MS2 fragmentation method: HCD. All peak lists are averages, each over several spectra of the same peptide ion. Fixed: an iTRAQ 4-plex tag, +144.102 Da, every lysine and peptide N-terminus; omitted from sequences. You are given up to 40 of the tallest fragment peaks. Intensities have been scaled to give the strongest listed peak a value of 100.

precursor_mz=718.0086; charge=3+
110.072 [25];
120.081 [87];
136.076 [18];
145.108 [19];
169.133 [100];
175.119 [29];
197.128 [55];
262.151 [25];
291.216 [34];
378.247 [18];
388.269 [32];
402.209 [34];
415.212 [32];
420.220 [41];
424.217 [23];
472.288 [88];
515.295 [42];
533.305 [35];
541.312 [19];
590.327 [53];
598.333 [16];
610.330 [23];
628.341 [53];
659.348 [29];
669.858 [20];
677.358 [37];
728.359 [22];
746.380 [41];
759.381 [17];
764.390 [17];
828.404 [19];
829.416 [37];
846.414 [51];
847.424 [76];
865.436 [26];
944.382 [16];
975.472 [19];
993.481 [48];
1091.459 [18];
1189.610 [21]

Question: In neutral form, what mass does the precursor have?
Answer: Using (m/z − 1.00728) × 3, the mass is 2151.004 Da.

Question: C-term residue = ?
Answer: Arginine, R.

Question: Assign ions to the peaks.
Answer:
175.119 y1 +R
262.151 y2 +S
472.288 y4 +PI
944.382 y8
1091.459 y9 +F
420.220 b3 +STS
533.305 b4 +I
590.327 b5 +G
677.358 b6 +S
764.390 b7 +S
865.436 b8 +T
541.312 y5-H3PO4
628.341 y6-H3PO4
759.381 y7-H3PO4
846.414 y8-H3PO4
993.481 y9-H3PO4
1189.610 y11-H3PO4
402.209 b3-H2O
515.295 b4-H2O
659.348 b6-H2O
746.380 b7-H2O
847.424 b8-H2O
169.133 internal-PV-CO
197.128 internal-PV
120.081 immonium F
145.108 cleaved tag

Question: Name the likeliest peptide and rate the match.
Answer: STSIGSSTPVFSMSS[Phospho]PISR
Confidence in the match: 0.95

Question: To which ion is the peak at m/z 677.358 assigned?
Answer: Assignment for m/z 677.358: b6, i.e. the first 6 residues (STSIGS), charge 1+.

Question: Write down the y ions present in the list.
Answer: y1, y2, y4, y8 and y9.